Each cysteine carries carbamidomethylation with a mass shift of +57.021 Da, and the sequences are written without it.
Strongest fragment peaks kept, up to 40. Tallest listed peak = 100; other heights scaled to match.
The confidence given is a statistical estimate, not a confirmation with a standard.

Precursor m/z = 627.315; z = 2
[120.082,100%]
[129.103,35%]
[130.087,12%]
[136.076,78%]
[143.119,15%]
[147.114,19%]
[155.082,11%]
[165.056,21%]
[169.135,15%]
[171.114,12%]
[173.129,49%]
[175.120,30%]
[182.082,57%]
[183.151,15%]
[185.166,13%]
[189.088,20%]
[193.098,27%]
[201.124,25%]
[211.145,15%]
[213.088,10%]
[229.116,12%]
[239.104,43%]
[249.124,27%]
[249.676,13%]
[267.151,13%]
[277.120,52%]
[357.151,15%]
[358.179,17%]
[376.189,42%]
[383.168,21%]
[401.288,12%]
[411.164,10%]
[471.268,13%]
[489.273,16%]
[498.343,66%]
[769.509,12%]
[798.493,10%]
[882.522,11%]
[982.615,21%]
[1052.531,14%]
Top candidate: EFVIVGGGNAAGY
Estimated probability: 90%
Alternatives: none
Modified residues: none
Elemental formula: C57H84N14O18
Explained intensity: 44%
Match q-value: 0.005
Measured neutral mass: 1252.615 Da
Specificity: one end was not made by the enzyme
Order not shown by the fragments: E1-F2, V5-A11
Labelled peaks:
| m/z | ion |
|---|---|
| 120.082 | Imm-F |
| 136.076 | Imm-Y |
| 182.082 | y1 |
| 239.104 | y2 |
| 249.124 | a2 |
| 277.120 | b2 |
| 358.179 | b3-H2O |
| 376.189 | b3 |
| 471.268 | b4-H2O |
| 489.273 | b4 |

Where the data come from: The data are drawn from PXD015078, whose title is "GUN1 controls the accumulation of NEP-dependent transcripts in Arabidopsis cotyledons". The sample analysed here came from Arabidopsis thaliana. Experimental condition: strain: Col-0; genotype: wild type; material: seedlings (cotyledons); treatment: lincomycin; time: 6 days after sowing; extract: soluble protein fraction. Digestion enzyme: trypsin. Mass spectrometer used: Q Exactive.